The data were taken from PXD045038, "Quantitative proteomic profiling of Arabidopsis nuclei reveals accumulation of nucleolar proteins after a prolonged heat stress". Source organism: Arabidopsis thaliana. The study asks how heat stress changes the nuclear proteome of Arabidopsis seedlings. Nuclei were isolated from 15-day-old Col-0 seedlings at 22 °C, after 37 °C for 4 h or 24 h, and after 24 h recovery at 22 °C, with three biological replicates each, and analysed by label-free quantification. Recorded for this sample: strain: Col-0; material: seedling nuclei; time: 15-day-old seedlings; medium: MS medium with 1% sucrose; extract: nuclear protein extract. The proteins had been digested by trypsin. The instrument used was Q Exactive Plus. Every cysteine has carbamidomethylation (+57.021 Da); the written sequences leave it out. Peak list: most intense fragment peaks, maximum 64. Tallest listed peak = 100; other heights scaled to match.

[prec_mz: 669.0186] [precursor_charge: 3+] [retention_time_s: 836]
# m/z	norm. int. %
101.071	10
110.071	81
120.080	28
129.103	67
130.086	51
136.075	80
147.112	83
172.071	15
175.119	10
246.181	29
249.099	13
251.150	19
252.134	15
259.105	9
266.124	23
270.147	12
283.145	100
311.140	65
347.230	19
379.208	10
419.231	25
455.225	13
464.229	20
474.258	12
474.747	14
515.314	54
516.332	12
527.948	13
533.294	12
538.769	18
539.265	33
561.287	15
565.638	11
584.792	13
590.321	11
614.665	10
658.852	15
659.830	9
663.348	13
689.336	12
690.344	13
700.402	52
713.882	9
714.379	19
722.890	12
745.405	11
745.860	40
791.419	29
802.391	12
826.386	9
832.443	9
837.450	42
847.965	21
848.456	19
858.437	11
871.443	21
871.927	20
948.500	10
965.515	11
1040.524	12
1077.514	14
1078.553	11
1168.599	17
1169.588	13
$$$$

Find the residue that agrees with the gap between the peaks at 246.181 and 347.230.
The gap is 101.049, which matches threonine (T), residue mass 101.048.

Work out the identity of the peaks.
| m/z | ion |
|---|---|
| 147.112 | y1 |
| 246.181 | y2 |
| 347.230 | y3 |
| 515.314 | y5 |
| 700.402 | y7 |
| 837.450 | y8 |
| 419.231 | y8(2+) |
| 965.515 | y9 |
| 590.321 | y11(2+) |
| 658.852 | y12(2+) |
| 722.890 | y13(2+) |
| 791.419 | y14(2+) |
| 527.948 | y14(3+) |
| 847.965 | y15(2+) |
| 565.638 | y15(3+) |
| 614.665 | y16(3+) |
| 311.140 | b2 |
| 561.287 | b4 |
| 689.336 | b5 |
| 826.386 | b6 |
| 464.229 | b7(2+) |
| 1040.524 | b8 |
| 1168.599 | b9 |
| 584.792 | b9(2+) |
| 745.860 | b12(2+) |
| 129.103 | y1-H2O |
| 130.086 | y1-NH3 |
| 948.500 | y9-NH3 |
| 474.258 | y9-H2O(2+) |
| 474.747 | y9-NH3(2+) |
| 713.882 | y13-H2O(2+) |
| 714.379 | y13-NH3(2+) |
| 455.225 | b7-H2O(2+) |
| 871.443 | b15-H2O(2+) |
| 871.927 | b15-NH3(2+) |
| 283.145 | a2 |
| 663.348 | p-NH3(3+) |
| 251.150 | internal LH |
| 252.134 | internal PAT-H2O |
| 266.124 | internal HQ |
| 270.147 | internal PAT |
| 379.208 | internal LHQ |
| 101.071 | Q immonium |
| 110.071 | H immonium |
| 120.080 | F immonium |
| 136.075 | Y immonium |

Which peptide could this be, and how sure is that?
YFLHQHTIQHGQPATVK (very high, 99%)